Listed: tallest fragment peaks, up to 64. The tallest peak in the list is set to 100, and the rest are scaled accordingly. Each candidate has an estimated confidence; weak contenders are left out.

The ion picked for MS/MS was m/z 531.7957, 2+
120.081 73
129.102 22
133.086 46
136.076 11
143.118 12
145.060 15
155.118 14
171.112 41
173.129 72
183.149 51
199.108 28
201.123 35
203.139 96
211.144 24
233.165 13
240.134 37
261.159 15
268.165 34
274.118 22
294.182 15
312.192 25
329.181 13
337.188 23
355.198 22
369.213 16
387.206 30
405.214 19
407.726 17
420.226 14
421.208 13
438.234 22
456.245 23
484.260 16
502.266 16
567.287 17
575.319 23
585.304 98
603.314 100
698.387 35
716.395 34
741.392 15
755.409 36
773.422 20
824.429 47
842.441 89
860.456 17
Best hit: TPIGSFLGSLA
Estimated confidence: very high, 99%
Other contenders: none in contention
Modifications: none
Molecular formula: C49H79N11O15
Calculated monoisotopic mass: 1061.5757 Da
Error: +1.1 ppm
Bonds covered: 8 of 10
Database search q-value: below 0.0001
Protein's organism: Mus musculus
Measured neutral mass: 1061.577 Da
Fragment assignments: b6 (603.314), b6-H2O (585.304), y2 (203.139), b9-H2O (842.441), immonium F (120.081), int(SL-CO) (173.129), int(PI-CO) (183.149), a2 (171.112), b8-H2O (755.409), b7-H2O (698.387), int(SL) (201.123), int(PIG) (268.165), b7 (716.395), b2 (199.108), b3 (312.192), int(PI) (211.144), b5 (456.245), a6 (575.319), int(PIGS) (355.198), b5-H2O (438.234), b8 (773.422), int(IGSF) (405.214), b9 (860.456), int(PIGSF) (502.266), b4 (369.213), b3-H2O (294.182), int(GS) (145.060), int(FL) (261.159), int(FL-CO) (233.165), y4-H2O (329.181)

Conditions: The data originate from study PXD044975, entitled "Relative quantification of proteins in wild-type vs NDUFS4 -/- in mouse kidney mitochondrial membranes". The sample under study is from Mus musculus. Recorded for this sample: material: kidney mitochondrial membranes; genotype: wild type; health: healthy; time: age 4-5 weeks. The protein sample was treated with trypsin for digestion. MS/MS on Q Exactive HF, fragmentation by HCD.